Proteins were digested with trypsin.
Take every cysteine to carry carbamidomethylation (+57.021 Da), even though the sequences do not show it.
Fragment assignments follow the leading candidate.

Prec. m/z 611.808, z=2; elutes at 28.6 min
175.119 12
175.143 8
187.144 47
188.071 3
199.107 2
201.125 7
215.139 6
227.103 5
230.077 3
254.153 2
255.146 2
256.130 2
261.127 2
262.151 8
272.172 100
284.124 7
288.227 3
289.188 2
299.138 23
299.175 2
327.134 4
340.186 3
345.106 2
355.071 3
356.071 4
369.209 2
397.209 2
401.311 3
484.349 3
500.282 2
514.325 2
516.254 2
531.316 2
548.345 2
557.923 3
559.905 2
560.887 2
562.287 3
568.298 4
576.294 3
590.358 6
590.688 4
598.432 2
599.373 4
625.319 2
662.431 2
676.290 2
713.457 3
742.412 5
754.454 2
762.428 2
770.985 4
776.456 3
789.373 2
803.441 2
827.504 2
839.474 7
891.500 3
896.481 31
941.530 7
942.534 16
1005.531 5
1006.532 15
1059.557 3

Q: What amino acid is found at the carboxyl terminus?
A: Arginine (R)

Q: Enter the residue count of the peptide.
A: 10 residues.

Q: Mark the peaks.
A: 175.119 -> y1 | 272.172 -> y2 | 500.282 -> y4 | 742.412 -> y6 | 839.474 -> y7 | 896.481 -> y8 | 1059.557 -> y9 | 327.134 -> b2 | 255.146 -> y2-NH3 | 299.138 -> a2 | 199.107 -> internal PE-CO | 227.103 -> internal PE | 284.124 -> internal GPE | 340.186 -> internal PEL | 397.209 -> internal GPEL | 568.298 -> internal PELID

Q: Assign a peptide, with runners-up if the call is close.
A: YYGPELIDPR
Reliability: confident